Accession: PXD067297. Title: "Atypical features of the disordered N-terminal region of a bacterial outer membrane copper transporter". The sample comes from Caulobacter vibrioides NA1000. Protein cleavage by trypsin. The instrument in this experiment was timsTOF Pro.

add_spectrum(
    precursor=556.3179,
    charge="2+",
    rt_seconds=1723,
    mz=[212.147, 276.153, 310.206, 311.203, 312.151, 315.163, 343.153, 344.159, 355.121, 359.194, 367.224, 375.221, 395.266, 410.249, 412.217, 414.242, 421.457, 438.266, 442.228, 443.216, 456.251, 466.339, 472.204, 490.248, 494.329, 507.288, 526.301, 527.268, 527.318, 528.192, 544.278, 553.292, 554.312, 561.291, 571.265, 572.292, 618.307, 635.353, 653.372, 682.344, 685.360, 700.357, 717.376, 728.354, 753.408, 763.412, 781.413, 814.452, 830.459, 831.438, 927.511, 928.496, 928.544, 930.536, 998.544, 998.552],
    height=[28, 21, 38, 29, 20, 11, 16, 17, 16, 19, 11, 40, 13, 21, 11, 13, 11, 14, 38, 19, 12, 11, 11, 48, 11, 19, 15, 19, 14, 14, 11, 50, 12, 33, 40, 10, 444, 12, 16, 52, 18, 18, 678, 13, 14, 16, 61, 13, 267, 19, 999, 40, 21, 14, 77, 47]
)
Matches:
  IAPLVGADVEK | 0.99
Chemical formula: C50H86N12O16 | Calculated mass: 1110.6285 Da | Error: -6.5 ppm | Share of listed intensity explained: 76% | Organism: Caulobacter vibrioides | Measured neutral mass: 1110.621 Da | Peptide ends: one end was not made by the enzyme | Residues whose order the peaks leave open: E10-K11
Annotation:
y(2): 276.153
y(7) 2+: 359.194
y(3): 375.221
b(4): 395.266
a(5): 466.339
y(4): 490.248
b(5): 494.329
internal-PLVGAD: 553.292
y(5): 561.291
y(6): 618.307
y(7)-NH3: 700.357
y(7): 717.376
y(8): 830.459
y(9): 927.511
y(10): 998.552